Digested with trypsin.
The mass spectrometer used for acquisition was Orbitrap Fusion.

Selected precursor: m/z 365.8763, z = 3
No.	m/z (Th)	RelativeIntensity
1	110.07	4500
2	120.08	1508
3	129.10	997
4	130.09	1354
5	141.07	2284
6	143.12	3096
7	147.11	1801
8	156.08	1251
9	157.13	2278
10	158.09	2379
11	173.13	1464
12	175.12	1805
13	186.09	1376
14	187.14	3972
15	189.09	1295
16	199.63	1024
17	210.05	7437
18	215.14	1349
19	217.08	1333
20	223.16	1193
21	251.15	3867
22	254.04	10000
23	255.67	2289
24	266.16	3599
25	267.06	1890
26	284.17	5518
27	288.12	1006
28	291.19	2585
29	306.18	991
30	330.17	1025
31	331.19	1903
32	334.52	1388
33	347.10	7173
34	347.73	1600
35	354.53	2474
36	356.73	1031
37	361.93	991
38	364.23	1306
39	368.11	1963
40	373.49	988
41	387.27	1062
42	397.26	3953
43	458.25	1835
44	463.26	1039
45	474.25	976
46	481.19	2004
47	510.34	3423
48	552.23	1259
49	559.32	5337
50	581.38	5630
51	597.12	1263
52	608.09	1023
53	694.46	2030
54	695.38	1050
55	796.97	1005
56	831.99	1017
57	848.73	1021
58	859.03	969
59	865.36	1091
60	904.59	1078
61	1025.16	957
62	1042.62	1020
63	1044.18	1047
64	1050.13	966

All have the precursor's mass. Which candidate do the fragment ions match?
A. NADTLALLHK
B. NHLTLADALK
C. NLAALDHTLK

Option A.

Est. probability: 99%
Annotated peaks: y5 at 581.38 | y2 at 284.17 | Imm-H at 110.07 | y3 at 397.26 | y2-H2O at 266.16 | y4 at 510.34 | y5++ at 291.19 | a2 at 158.09 | y4++ at 255.67 | y6 at 694.46 | y1 at 147.11 | y6++ at 347.73 | b2 at 186.09 | y1-NH3 at 130.09 | int(LLH) at 364.23 | int(DTL) at 330.17 | int(ADT) at 288.12 | y1-H2O at 129.10